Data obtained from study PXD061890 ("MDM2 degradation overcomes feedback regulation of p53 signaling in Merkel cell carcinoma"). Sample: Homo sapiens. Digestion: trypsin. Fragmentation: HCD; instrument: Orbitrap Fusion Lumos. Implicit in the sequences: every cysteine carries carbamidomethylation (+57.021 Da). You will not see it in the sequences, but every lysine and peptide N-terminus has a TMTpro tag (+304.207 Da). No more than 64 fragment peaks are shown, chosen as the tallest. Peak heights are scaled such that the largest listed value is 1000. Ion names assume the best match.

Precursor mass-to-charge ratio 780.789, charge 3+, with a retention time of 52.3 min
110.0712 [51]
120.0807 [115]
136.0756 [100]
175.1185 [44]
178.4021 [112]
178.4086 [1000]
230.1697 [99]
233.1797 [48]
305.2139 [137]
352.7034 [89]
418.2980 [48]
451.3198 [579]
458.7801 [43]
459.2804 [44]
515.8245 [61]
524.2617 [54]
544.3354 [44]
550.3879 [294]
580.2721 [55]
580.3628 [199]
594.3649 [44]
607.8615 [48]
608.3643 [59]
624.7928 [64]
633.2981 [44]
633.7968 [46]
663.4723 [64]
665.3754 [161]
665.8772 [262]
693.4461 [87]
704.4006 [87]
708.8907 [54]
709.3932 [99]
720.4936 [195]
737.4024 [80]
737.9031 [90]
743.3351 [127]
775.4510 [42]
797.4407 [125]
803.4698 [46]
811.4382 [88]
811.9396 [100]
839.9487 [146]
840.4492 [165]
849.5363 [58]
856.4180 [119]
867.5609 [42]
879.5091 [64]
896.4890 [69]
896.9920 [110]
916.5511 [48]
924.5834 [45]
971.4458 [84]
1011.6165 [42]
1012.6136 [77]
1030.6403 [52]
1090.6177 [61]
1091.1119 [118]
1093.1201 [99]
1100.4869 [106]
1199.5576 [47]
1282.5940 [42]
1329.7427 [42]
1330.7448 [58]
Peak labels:
y1 +K: 451.32
y2 +V: 550.39
y3 +L: 663.47
y4 +G: 720.49
y5 +F: 867.56
y6 +G: 924.58
y7 +S: 1011.62
b3 +RQD: 704.40
b3++: 352.70
b4 +V: 803.47
b5 +L: 916.55
b5++: 458.78
b8++ +LGQ: 607.86
b9 +D: 1329.74
b9++: 665.38
b10++ +S: 708.89
b11++ +G: 737.40
b6-NH3: 1012.61
immonium F: 120.08
cleaved tag: 305.21
b5++ isotope: 459.28
b8++ isotope: 608.36
b11++ isotope: 737.90
b9 isotope: 1330.74
Suggested sequence: RQDVLLGQDSGFGLVK, probability 0.99
PTMs: only the fixed ones
Bonds covered: 11 of 15
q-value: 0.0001
Organism: Homo sapiens
Observed mass: 2339.345 Da
Residues the ladder does not order: R1-D3, L6-Q8